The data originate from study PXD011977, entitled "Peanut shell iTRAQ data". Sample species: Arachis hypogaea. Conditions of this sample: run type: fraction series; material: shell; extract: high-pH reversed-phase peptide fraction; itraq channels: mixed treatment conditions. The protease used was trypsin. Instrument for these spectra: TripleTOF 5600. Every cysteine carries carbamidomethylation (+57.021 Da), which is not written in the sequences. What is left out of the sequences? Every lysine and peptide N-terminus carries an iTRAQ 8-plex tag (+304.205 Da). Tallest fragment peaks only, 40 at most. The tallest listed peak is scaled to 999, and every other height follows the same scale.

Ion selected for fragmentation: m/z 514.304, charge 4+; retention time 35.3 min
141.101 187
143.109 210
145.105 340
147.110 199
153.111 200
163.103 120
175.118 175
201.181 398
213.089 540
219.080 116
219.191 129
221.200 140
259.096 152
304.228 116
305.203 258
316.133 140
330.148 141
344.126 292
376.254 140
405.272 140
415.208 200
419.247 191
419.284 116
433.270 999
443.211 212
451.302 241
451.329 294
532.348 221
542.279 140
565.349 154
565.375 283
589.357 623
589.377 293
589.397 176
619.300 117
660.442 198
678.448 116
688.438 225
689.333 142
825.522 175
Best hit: QVGVPN[Deamidated]MVVFLNK, 75% / QVGVPNMVVFLNK via the M+1 peak, 15%
The 1 Da shift has two readings: isotope or deamidation.
Fragment assignments, assuming the first:
ion	m/z
y1	451.329
y2	565.375
y3	678.448
y4	825.522
b1	433.270
b2	532.348
b3	589.357
b4	688.438
y3-H2O	660.442
a1	405.272
int. PN[Deamidated]MVVF	689.333